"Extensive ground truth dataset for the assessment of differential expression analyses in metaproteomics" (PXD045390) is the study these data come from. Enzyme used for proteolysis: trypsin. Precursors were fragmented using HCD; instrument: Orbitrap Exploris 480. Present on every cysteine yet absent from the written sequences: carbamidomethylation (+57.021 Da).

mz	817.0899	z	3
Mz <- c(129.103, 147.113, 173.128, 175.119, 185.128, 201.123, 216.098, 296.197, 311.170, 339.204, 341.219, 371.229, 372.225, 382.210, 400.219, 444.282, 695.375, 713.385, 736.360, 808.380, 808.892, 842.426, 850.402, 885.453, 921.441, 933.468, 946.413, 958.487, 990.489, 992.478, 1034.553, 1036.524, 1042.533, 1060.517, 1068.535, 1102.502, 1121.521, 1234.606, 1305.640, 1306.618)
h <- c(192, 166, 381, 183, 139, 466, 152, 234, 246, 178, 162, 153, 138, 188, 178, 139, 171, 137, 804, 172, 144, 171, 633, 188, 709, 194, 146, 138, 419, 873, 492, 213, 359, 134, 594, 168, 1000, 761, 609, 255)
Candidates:
#1 LSIGVDSNQNHLHPGSVLTSM(ox)VK: 0.90
Matched intensity: 27%
Precursor neutral mass: 2448.248 Da
Stretches of unproven order: L1-S2, D6-H13, P14-V22
Peak annotations: 1068.54 y20++, 1034.55 y10, 201.12 b2, 990.49 y18++, 173.13 a2, 296.20 b3-H2O, 1036.52 y20-CH4SO++, 129.10 y1-H2O, 147.11 y1, 371.23 b4, 958.49 y18-CH4SO++
Likely co-fragmented peptide: GASIALEAANPAYETR [z=2] - 175.12 y1, 216.10 b3, 400.22 b5, 713.39 b8, 736.36 y6, 850.40 y7, 921.44 y8, 992.48 y9, 1121.52 y10, 1234.61 y11, 1305.64 y12